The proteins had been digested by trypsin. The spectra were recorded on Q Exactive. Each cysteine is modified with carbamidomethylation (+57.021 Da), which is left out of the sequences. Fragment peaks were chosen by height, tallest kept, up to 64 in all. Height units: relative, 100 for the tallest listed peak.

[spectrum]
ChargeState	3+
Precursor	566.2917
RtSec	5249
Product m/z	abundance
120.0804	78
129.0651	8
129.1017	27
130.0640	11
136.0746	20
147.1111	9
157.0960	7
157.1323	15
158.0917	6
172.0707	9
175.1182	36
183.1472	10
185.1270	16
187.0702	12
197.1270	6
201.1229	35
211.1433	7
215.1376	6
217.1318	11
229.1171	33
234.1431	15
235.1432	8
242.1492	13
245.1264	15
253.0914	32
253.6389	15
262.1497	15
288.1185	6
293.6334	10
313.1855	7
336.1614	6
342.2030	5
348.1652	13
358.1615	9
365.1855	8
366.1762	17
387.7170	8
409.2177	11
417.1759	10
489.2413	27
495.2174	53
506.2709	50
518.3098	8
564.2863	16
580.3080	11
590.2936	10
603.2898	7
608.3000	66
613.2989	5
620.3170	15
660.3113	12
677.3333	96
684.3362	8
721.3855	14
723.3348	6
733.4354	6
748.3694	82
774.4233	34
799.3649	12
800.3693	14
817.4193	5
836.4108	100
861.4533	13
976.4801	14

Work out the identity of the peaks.
836.4108: b7; 677.3333: y6; 748.3694: y7; 120.0804: immonium F; 608.3000: b5; 495.2174: b4; 506.2709: y4; 175.1182: y1; 201.1229: int. DL-28; 229.1171: int. DL; 253.0914: b2; 489.2413: y4-17; 366.1762: b3; 620.3170: y5; 245.1264: y2-17; 262.1497: y2; 253.6389: y4^2; 721.3855: b6; 976.4801: y9; 861.4533: y8; 348.1652: b3-18; 242.1492: int. IAG; 660.3113: y6-17; 580.3080: a5; 409.2177: y3; 590.2936: b5-18; 358.1615: int. DLE; 172.0707: int. GN; 129.0651: int. AG; 603.2898: y5-17; 158.0917: y1-17; 342.2030: int. LLD

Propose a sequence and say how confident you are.
HDLELLDIAGNPFSR
Certainty: confident, 99%
Competing matches: none
Further peaks fit a co-eluting peptide: IALQAGEVIDATFMSK/3 at m/z 565.30, with 147.1111: y1; 185.1270: b2; 234.1431: y2; 365.1855: y3; 613.2989: y5; 684.3362: y6; 799.3649: y7